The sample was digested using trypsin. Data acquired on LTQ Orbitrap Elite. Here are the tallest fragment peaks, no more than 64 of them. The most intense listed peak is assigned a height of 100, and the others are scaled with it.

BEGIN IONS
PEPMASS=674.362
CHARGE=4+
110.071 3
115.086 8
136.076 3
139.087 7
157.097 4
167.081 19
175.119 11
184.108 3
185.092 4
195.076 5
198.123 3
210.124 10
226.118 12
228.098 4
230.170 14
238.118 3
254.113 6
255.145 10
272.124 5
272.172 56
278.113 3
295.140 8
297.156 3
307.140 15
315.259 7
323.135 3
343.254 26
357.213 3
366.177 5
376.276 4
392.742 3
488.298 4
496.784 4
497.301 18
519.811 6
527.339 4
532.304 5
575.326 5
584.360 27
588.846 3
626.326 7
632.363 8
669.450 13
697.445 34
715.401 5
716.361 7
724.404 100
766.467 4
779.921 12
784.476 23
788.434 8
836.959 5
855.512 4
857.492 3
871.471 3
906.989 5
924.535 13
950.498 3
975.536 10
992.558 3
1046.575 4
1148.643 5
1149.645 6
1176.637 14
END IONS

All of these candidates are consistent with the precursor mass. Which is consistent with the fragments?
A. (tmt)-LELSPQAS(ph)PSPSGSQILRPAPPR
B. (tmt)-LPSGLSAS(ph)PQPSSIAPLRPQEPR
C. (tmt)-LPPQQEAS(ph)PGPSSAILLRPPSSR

Option B, (tmt)-LPSGLSAS(ph)PQPSSIAPLRPQEPR. The b and y ions that match come to 3 for A, 17 for B and 2 for C.

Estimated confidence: confident
Fragment matches:
y13^2+	724.404
y2	272.172
b5	697.445
b4	584.360
b1	343.254
b6	784.476
internal PS-H2O	167.081
intact tag	230.170
b8-H3PO4	924.535
a5	669.450
y14-NH3^2+	779.921
internal PQ	226.118
y1	175.119
y8-NH3	975.536
y2-NH3	255.145
y14^2+	788.434
y11^2+	632.363
a1	315.259
y5	626.326
internal PSS-H2O	254.113
b10-H3PO4	1149.645
y9^2+	532.304
internal PSS	272.124
y13-H2O^2+	715.401
y17-H3PO4^2+	906.989
y15^2+	836.959
internal PS-CO	157.097
b6-H2O	766.467
y8^2+	496.784
b3	527.339
internal PS	185.092
y9-NH3	1046.575
b7	855.512
internal PQ-CO	198.123
y8	992.558
y18-H3PO4^2+	950.498
y10^2+	588.846
y16-H3PO4^2+	871.471